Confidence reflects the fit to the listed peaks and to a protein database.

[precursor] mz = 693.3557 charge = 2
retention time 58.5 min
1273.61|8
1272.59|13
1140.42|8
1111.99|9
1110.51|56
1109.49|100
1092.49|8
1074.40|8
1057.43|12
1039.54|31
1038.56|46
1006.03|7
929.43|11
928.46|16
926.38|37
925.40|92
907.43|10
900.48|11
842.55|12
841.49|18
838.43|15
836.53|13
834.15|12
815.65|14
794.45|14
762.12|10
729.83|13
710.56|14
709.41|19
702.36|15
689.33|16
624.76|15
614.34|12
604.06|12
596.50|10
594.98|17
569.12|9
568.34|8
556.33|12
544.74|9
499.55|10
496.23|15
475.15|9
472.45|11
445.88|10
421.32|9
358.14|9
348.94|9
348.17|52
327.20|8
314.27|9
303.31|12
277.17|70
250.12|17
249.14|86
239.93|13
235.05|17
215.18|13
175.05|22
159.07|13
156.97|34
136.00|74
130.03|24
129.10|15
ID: IYALSENVSSFR, 0.99
Theoretical neutral mass: 1384.6987 Da
Matched intensity: 57%
Bonds covered: 8 of 11
Source protein: UV radiation resistance-associated protein (Uvrag, Q8K245)
Protein positions: 679-690
Observed mass: 1384.697 Da
Residues the ladder does not order: N7-V8, S9-F11
Peak assignments:
m/z 136.00: immonium Y
m/z 175.05: y1
m/z 249.14: a2
m/z 277.17: b2
m/z 348.17: b3
m/z 496.23: y4
m/z 709.41: y6
m/z 838.43: y7
m/z 907.43: y8-H2O
m/z 925.40: y8
m/z 926.38: y8 isotope
m/z 1038.56: y9
m/z 1039.54: y9 isotope
m/z 1092.49: y10-NH3
m/z 1109.49: y10
m/z 1110.51: y10 isotope
m/z 1272.59: y11
m/z 1273.61: y11 isotope

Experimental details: The sample derives from Mus musculus. Experimental condition: strain: Swiss; material: brain synaptic membrane fraction; time: postnatal day 15. Digestion protease: trypsin. For these measurements the instrument was Orbitrap Fusion and fragmentation was done by HCD. MS2 resolution: low (0.5 m/z tolerance).